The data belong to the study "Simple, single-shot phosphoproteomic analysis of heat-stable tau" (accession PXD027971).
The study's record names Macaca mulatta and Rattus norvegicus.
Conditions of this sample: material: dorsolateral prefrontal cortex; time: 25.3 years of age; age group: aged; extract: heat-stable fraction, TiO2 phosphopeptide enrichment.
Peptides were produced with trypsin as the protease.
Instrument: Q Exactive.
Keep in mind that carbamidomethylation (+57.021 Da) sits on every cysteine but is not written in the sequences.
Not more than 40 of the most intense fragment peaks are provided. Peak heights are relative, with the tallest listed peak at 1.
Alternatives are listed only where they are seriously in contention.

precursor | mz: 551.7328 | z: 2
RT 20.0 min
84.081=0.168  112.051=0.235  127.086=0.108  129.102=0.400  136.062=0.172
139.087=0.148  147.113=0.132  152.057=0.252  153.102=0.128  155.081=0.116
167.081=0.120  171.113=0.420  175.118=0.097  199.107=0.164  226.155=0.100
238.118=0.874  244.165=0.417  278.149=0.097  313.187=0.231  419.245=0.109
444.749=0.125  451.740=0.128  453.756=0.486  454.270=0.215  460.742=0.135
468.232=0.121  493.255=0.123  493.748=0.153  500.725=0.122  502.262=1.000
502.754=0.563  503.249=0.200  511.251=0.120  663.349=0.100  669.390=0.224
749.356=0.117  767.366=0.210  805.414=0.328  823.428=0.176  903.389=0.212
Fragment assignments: y1 +K (147.113), y2 +P (244.165), y8^2 (468.232), y1-H2O (129.102), y2-H2O (226.155), y3-H3PO4 (313.187), y8-H3PO4^2 (419.245), b2-H3PO4 (167.081), precursor-H3PO4^2 (502.754), imm K-NH3 (84.081)
Sequence: S(ph)PEAVKS(ph)PK (prob. 75%); S(ph)PAEVKS(ph)PK (prob. 25%)
Observed mass: 1101.451 Da